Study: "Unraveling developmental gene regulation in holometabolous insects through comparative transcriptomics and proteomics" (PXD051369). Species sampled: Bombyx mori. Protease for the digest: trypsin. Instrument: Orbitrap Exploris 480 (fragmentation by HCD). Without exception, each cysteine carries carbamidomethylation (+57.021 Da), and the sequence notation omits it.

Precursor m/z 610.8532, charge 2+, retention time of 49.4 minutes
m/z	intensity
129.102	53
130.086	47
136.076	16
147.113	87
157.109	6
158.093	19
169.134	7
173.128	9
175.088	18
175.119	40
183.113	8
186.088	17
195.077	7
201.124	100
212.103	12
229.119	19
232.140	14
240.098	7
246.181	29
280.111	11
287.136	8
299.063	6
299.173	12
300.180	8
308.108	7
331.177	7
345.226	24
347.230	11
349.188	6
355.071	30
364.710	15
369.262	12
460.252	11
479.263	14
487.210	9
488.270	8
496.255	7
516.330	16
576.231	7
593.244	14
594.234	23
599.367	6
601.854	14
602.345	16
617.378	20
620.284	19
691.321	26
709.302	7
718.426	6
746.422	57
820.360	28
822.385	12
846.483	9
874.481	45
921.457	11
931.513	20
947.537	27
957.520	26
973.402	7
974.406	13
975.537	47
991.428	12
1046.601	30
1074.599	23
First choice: RVIFTEQTVK - 99%
PTMs: none
Molecular formula: C55H93N15O16
Monoisotopic mass: 1219.6925 Da
Error: -0.5 ppm
Matched intensity: 58%
Backbone bonds with an ion: 7 of 9
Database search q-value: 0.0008
Termini: one end was not made by the enzyme
Interpreted peaks:
129.102 → y1-H2O
130.086 → y1-NH3
147.113 → y1
173.128 → int(TV-CO)
183.113 → int(TV-H2O)
201.124 → int(TV)
246.181 → y2
347.230 → y3
364.710 → b6-H2O²⁺
369.262 → b3
479.263 → b8-H2O²⁺
488.270 → b8²⁺
516.330 → b4
599.367 → b5-H2O
601.854 → precursor-H2O²⁺
602.345 → precursor-NH3²⁺
617.378 → b5
718.426 → a6
746.422 → b6
846.483 → a7
874.481 → b7
947.537 → a8
957.520 → b8-H2O
975.537 → b8
1046.601 → a9
1074.599 → b9